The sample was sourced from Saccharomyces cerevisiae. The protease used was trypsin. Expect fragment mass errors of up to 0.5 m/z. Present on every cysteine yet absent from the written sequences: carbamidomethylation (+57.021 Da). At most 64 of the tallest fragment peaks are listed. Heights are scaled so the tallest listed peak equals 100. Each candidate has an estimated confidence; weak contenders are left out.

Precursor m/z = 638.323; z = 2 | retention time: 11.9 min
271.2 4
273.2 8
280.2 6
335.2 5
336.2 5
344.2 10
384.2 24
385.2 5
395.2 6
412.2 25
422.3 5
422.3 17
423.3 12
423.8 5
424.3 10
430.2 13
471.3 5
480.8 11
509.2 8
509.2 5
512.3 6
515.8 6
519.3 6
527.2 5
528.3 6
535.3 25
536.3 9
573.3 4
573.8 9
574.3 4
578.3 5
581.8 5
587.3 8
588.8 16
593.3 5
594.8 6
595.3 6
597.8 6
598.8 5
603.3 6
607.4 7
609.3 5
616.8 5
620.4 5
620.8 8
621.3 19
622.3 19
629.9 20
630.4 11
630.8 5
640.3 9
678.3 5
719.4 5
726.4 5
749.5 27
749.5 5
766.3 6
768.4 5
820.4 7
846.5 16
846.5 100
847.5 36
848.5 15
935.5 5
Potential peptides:
* EGENPITISSTK (almost certain)
Monoisotopic mass: 1274.6354 Da
Intensity explained: 44%
Protein match: Dol-P-Glc:Glc(2)Man(9)GlcNAc(2)-PP-Dol alpha-1,2-glucosyltransferase (DIE2, P50076)
Protein positions: 476-487
Species: Saccharomyces cerevisiae
Precursor neutral mass: 1274.631 Da
Fragment annotation: y3 = 335.2, b4-H2O = 412.2, y4 = 422.3, y8(2+) = 423.8, b4 = 430.2, y9(2+) = 480.8, b5-H2O = 509.2, b5 = 527.2, y5 = 535.3, y5 M+1 = 536.3, y11(2+) = 573.8, b6 = 640.3, y7 = 749.5, y8 = 846.5, y8 M+1 = 847.5